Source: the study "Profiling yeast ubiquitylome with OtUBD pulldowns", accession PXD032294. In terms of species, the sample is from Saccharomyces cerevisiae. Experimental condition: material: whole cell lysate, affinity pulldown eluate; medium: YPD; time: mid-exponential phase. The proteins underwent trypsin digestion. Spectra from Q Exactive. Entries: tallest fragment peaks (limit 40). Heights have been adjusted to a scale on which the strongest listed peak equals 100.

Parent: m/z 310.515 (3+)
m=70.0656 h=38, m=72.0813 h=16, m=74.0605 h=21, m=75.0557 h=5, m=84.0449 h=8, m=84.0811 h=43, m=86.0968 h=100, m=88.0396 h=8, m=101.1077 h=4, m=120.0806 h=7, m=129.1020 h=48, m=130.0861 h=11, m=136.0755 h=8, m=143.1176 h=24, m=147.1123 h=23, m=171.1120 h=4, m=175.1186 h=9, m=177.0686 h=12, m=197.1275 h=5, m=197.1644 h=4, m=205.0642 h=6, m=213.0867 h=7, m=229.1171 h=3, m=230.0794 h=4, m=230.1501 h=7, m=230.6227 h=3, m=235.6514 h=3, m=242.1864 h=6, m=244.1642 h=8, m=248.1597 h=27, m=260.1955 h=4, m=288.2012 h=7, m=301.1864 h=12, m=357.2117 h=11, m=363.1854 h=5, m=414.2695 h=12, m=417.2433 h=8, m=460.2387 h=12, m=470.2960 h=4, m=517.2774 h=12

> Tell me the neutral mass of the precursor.
(m/z − 1.00728) × 3 = 928.523 Da.

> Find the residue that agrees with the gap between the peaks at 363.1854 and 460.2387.
A residue mass of 97.0528, that of proline (P), matches the observed gap of 97.0533.

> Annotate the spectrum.
imm. P 70.0656, y1^2 74.0605, imm. K-NH3 84.0811, imm. L/I 86.0968, imm. D 88.0396, imm. K 101.1077, y1-H2O 129.1020, y1-NH3 130.0861, y1 147.1123, internal-DP 213.0867, internal-ID 229.1171, y2-H2O 230.1501, y4^2 230.6227, b4^2 235.6514, b2 242.1864, y2 248.1597, internal-KID 357.2117, y3 363.1854, y4 460.2387, b4 470.2960

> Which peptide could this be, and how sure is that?
LKIDPDTK (confidence 99%)

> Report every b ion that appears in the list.
b2 and b4.

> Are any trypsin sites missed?
The peptide has 1, after K2.